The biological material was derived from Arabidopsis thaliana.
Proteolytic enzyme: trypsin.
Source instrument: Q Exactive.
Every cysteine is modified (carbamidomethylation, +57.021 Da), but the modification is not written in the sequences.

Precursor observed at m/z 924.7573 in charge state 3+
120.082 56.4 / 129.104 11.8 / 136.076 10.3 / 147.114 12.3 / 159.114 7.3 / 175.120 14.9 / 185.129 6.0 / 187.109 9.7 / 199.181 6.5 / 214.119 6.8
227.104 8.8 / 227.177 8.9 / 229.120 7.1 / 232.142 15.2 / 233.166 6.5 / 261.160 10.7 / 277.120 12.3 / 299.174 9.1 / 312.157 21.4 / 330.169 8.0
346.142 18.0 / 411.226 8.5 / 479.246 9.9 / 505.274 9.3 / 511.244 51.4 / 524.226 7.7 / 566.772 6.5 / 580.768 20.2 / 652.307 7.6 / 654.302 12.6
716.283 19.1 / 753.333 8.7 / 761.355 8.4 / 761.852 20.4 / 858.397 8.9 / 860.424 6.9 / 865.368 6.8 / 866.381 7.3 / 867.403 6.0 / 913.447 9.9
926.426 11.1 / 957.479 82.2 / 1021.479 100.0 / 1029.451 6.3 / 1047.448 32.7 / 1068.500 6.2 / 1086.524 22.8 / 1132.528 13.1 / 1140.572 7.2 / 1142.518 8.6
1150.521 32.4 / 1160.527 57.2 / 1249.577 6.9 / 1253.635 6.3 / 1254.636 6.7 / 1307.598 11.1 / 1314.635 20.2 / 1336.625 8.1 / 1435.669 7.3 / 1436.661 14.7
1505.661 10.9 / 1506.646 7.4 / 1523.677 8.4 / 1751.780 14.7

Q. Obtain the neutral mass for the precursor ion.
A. 2771.250 Da; that is (m/z − 1.00728) times 3.

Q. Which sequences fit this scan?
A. EDDREAPSFLFESVEPGSQM[+15.9949]SSVGR
Confidence in the match: 99%
Could also be: none close

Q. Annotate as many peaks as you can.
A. F immonium (120.082), internal-SV-CO (159.114), y1 (175.120), internal-SV (187.109), internal-EP (227.104), internal-VE (229.120), y2 (232.142), internal-FL-CO (233.166), internal-FL (261.160), internal-FE (277.120), y10-CH4SO++ (479.246), y5 (505.274), y10++ (511.244), b9++ (524.226), b10++ (580.768), y6 (652.307), b11++ (654.302), b6 (716.283), b13-H2O++ (753.333), y9-CH4SO (860.424), y8 (867.403), y10-CH4SO (957.479), y10 (1021.479), b9 (1047.448), y11-CH4SO (1086.524), a10 (1132.528), b10-H2O (1142.518), y11 (1150.521), b10 (1160.527), b11 (1307.598), y13 (1336.625), b13-H2O (1505.661), b13-NH3 (1506.646), b13 (1523.677), b15 (1751.780)